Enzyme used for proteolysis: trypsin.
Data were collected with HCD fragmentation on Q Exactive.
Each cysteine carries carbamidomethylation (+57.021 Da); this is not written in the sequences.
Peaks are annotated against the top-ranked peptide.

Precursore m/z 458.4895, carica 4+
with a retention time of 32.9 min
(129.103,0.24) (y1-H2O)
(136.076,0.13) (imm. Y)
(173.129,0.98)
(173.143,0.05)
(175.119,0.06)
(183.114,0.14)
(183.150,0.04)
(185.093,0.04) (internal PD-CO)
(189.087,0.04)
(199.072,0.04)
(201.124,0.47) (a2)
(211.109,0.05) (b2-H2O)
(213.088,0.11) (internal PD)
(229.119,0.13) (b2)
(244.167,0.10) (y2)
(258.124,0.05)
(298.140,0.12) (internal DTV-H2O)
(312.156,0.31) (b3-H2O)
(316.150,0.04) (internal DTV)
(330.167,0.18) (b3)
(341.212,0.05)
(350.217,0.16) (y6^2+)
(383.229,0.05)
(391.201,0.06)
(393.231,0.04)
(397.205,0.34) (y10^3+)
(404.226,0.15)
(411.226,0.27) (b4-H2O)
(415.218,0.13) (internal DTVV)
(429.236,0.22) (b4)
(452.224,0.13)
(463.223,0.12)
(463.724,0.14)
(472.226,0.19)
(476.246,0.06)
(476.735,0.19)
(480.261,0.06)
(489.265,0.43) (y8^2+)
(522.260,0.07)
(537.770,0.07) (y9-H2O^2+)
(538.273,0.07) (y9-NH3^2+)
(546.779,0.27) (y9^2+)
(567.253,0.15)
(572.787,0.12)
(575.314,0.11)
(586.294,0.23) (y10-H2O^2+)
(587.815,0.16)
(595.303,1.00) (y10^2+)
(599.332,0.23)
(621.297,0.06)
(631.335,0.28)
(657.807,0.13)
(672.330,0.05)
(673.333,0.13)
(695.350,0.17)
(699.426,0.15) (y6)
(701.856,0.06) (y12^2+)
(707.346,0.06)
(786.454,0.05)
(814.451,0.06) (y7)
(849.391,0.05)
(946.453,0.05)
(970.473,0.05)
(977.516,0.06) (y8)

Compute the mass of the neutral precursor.
Applying (m/z − 1.00728) × 4 yields 1829.929 Da.

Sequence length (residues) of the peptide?
16 residues long.

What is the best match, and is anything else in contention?
IDTVVNPDYN(deam)GNRKPK (0.99)

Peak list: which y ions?
y2, y6, y7, y8, y9, y10 and y12.

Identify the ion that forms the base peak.
The signal at m/z 595.303 is annotated y10^2+: the last 10 residues (PDYNGNRKPK), charge 2+.

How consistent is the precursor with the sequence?
The computed m/z is 458.4891; the error is therefore +0.9 ppm.

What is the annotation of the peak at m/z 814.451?
m/z 814.451 = y7; the last 7 residues (NGNRKPK), charge 1+.